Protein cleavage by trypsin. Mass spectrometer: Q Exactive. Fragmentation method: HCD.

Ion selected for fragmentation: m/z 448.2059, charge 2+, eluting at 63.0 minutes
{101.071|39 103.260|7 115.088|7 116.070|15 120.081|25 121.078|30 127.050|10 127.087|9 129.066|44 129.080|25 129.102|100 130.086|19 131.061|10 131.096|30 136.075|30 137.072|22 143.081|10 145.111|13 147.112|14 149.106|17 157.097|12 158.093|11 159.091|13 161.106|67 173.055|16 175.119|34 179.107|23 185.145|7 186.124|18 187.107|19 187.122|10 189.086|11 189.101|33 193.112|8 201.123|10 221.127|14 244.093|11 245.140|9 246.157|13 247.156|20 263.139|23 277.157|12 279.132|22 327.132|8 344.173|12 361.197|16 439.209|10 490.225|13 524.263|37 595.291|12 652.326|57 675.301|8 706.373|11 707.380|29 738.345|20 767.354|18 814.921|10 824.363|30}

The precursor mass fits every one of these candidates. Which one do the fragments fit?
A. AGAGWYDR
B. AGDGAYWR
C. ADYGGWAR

AGDGAYWR, labeled B.

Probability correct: 0.99
Peak labels: 175.119 y1+ +R; 361.197 y2+ +W; 524.263 y3+ +Y; 595.291 y4+ +A; 652.326 y5+ +G; 767.354 y6+ +D; 824.363 y7+ +G; 129.066 b2+ +AG; 244.093 b3+ +D; 158.093 y1-NH3+; 344.173 y2-NH3+; 101.071 a2+; 439.209 precursor-H2O++; 136.075 immonium Y; 159.091 immonium W